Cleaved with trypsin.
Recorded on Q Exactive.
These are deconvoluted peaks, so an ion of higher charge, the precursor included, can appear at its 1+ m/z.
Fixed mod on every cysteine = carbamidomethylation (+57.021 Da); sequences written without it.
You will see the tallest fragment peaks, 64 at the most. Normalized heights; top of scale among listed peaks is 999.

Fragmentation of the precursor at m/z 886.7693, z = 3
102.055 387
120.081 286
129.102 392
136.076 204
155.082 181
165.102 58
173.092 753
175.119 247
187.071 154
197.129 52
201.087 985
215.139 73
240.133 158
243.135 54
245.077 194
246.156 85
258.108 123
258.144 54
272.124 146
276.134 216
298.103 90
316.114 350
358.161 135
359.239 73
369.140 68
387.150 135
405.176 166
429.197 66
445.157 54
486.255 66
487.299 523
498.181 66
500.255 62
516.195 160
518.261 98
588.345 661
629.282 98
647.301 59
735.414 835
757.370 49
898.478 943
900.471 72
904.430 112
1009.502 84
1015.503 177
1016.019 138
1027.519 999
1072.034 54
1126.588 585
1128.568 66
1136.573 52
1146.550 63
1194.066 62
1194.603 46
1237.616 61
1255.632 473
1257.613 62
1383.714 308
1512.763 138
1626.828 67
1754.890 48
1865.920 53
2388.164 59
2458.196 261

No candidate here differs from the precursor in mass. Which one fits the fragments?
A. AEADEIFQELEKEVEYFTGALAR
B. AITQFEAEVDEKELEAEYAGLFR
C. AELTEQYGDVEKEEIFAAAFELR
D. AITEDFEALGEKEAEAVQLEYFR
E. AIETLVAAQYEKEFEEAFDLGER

Answer: A
b and y ions matched in the spectrum: 21 for A, 1 for B, 3 for C, 1 for D and 1 for E.

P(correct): 99%
Explained peaks: E immonium 102.055; F immonium 120.081; Y immonium 136.076; a2 173.092; y1 175.119; int(AD) 187.071; b2 201.087; int(EI-CO) 215.139; int(EK-H2O) 240.133; int(EI) 243.135; int(DE) 245.077; y2 246.156; int(QE) 258.108; int(EK) 258.144; b3 272.124; int(FQ) 276.134; int(EAD-H2O) 298.103; int(EAD) 316.114; int(DEI) 358.161; y3 359.239; b4-H2O 369.140; b4 387.150; int(FQE) 405.176; int(ADEI) 429.197; int(EADE) 445.157; int(EKEV) 486.255; y5 487.299; b5-H2O 498.181; b5 516.195; int(EIFQ) 518.261; y6 588.345; b6 629.282; y7 735.414; y8 898.478; y9-H2O 1009.502; y17 2+ 1015.503; y9 1027.519; y10 1126.588; y19 2+ 1136.573; y11-H2O 1237.616; y11 1255.632; y12 1383.714; y13 1512.763; y15 1754.890; y16-NH3 1865.920; y21 2458.196